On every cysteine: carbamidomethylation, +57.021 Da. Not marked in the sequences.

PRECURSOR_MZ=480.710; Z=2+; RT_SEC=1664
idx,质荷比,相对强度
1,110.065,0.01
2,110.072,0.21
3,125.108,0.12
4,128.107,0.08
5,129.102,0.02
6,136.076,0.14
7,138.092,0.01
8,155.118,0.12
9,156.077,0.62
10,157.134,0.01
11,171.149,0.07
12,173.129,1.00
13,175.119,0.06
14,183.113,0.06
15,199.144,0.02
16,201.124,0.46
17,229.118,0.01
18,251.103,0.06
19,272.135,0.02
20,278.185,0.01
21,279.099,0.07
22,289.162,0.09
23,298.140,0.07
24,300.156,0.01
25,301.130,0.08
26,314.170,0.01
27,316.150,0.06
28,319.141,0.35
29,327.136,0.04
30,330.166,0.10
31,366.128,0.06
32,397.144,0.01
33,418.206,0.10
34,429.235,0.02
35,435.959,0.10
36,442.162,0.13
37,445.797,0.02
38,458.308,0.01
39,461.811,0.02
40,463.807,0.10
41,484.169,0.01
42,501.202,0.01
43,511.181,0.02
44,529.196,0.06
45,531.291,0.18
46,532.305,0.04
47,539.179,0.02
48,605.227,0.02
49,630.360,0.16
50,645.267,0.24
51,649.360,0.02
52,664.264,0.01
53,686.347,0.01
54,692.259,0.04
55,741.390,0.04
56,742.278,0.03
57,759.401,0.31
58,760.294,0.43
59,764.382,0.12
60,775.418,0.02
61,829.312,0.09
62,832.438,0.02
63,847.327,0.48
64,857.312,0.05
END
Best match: LSDYYYH
Assignment confidence: near certain, 98%
PTMs: none
Bond coverage: 5 of 6
Observed mass: 959.405 Da
Matched peaks:
  110.072 immonium H
  136.076 immonium Y
  156.077 y1
  173.129 a2
  183.113 b2-H2O
  201.124 b2
  251.103 internal DY-CO
  279.099 internal DY
  298.140 b3-H2O
  301.130 y2-H2O
  316.150 b3
  319.141 y2
  327.136 internal YY
  366.128 internal SDY
  442.162 internal DYY
  529.196 internal SDYY
  605.227 internal DYYY
  645.267 y4
  742.278 y5-H2O
  760.294 y5
  829.312 y6-H2O
  847.327 y6

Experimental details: Sample organism: Homo sapiens. Fragmentation was carried out by HCD.